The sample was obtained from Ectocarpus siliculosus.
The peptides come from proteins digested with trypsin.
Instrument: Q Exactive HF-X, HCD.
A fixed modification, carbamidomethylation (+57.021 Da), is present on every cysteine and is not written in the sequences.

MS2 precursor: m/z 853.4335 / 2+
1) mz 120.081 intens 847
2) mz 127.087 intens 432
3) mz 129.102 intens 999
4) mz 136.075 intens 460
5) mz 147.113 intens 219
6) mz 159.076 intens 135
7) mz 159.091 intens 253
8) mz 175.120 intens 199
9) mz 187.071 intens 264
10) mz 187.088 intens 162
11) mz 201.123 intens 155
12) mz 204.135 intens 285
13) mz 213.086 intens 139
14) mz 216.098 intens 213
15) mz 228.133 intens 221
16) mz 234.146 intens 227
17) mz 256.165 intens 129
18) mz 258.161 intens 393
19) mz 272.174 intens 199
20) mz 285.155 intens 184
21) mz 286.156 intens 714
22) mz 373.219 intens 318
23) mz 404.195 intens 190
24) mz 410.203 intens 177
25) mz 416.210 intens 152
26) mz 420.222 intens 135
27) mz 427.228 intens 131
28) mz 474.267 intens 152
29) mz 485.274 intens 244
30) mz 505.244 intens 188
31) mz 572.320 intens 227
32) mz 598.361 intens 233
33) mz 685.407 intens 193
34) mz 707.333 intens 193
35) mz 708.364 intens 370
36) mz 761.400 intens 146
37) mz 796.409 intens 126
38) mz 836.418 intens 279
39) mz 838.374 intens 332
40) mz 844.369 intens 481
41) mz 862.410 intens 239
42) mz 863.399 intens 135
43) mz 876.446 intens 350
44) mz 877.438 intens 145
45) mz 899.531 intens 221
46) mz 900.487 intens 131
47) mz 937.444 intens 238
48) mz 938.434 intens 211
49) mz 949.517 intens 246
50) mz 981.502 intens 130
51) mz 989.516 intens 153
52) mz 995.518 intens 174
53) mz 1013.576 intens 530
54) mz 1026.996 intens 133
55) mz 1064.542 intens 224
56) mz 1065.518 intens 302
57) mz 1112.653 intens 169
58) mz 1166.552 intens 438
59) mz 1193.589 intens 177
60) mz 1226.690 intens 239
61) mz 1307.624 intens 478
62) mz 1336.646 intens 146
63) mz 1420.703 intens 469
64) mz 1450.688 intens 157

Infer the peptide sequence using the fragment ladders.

With m/z 853.4335 and charge 2+, the precursor has a neutral mass of 1704.852 Da.

Reading from the C-terminal end, the y series starts at water plus a proton (19.018):
y1 147.113: +128.095 = K
y2 234.146: +87.033 = S
y3 420.222: +186.076 = W
y 707.333: +287.111 = a gap that could be T + W
y 838.374: +131.041 = M
y 937.444: +99.070 = V
y 1065.518: +128.074 = Q
y 1166.552: +101.034 = T
y 1336.646: +170.094 = a gap that could be A + V, or G + L/I
y 1450.688: +114.042 = N
What remains between the final y ion and the whole peptide (MH+)? 255.17 = a gap that could be R + V

Here is the b series, read from the N-terminus and starting from a proton (1.007):
b 256.165: +255.158 = a gap that could be R + V
b 427.228: +171.063 = a gap that could be G + N

From b 427.228, y 1336.646 and the neutral mass: 57.01 = G
From b 427.228, y 1166.552 and the neutral mass: 113.09 = L/I

Together the steps give [gap 255.158]NGLTQVM[gap 287.111]WSK, with each open stretch written as its mass. Any L could be I.

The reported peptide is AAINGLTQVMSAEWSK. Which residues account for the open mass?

AAI accounts for the 255.158 gap (calc. 255.158).
SAE accounts for the 287.111 gap (calc. 287.112).
Peptide mass: 1704.851 Da (calculated).

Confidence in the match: near certain, 99%
Annotated peaks: {"147.113": "y1", "234.146": "y2", "420.222": "y3", "707.333": "y6", "838.374": "y7", "937.444": "y8", "1065.518": "y9", "1166.552": "y10", "1336.646": "y12", "1450.688": "y13", "256.165": "b3", "427.228": "b5", "129.102": "y1-H2O", "410.203": "b5-NH3", "981.502": "b10-H2O", "159.091": "immonium W"}
Further peaks fit a co-eluting peptide: DAVKALYDIESQNVNTLIRPDGK (3+), giving b2 187.071, y2 204.135, y4 416.210, b5 485.274, b8 876.446, y8 899.531, y9 1013.576, y11 1226.690